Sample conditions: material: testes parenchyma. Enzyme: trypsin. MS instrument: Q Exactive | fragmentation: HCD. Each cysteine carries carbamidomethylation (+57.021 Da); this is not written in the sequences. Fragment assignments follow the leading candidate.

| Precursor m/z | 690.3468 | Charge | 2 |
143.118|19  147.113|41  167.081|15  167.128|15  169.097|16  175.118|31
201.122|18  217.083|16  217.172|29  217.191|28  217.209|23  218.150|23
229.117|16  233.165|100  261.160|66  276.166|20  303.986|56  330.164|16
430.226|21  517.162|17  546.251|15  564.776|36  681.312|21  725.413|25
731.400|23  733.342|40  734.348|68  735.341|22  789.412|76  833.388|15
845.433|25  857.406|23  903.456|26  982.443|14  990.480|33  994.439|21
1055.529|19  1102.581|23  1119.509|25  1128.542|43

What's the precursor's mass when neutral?
In daltons, 1378.679, from (m/z − 1.00728) × 2.

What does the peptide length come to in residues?
A total of 12 residues.

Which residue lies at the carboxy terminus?
Lysine [K].

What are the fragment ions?
147.11 = y1, 201.12 = y2-NH3, 218.15 = y2, 233.17 = a2, 261.16 = b2, 330.16 = LES internal, 725.41 = y7-CH4SO, 789.41 = y7, 903.46 = y8, 990.48 = y9, 1055.53 = y10-CH4SO

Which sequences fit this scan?
FLESNPVM[+15.9949]IDAK
Match confidence: 0.99
Not ruled out: none in contention

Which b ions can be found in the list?
b2.